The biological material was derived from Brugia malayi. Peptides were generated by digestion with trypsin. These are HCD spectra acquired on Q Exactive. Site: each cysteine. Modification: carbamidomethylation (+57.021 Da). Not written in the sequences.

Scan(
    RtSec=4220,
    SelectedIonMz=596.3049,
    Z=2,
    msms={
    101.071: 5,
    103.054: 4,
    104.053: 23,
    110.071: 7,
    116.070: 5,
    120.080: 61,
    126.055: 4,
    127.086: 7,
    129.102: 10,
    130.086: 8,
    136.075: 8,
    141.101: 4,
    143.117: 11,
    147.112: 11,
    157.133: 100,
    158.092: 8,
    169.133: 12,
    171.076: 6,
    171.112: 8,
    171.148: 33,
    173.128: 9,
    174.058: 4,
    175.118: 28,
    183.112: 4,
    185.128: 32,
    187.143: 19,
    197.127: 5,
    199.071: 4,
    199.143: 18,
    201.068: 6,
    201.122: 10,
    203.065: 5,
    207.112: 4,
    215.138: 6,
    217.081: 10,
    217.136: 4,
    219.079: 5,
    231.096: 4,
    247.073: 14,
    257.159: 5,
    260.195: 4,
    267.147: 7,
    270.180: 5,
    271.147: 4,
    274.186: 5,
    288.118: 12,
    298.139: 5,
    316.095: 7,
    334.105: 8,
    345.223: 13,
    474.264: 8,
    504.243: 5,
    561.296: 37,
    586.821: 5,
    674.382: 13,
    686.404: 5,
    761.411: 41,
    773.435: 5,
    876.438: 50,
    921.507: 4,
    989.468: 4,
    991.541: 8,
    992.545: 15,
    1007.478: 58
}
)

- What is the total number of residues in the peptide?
  Its length is 11 residues.

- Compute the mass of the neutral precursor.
  1190.595 Da, calculated as (m/z − 1.00728) × 2.

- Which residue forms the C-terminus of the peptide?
  Arginine (R)

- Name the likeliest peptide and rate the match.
    AIMDSLSEAVR	confident, 99%

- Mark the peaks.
  a2 157.13 | y9 1007.48 | y8 876.44 | y7 761.41 | y5 561.30 | b2 185.13 | y1 175.12 | Imm-M 104.05 | internal MD 247.07 | y6 674.38 | y3 345.22 | internal SEA 288.12 | internal AV-CO 143.12 | internal SE 217.08 | internal SL 201.12 | internal SL-CO 173.13 | internal MDS 334.11 | y1-NH3 158.09 | y4 474.26 | internal AV 171.11 | internal MDS-H2O 316.10 | internal DS 203.07 | internal MD-CO 219.08 | y9 2+ 504.24 | y2 274.19 | y2-NH3 257.16 | internal SL-H2O 183.11 | internal SE-H2O 199.07 | y9-H2O 989.47

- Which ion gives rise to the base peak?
  m/z 157.133, ion a2, the first 2 residues (AI), charge 1+, minus CO.

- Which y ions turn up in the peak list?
  y1, y2, y3, y4, y5, y6, y7, y8 and y9.

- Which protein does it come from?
  SPX-1 protein (SPX-1, Q05872), residues 142 to 152 (other genes whose proteins hold it: 2).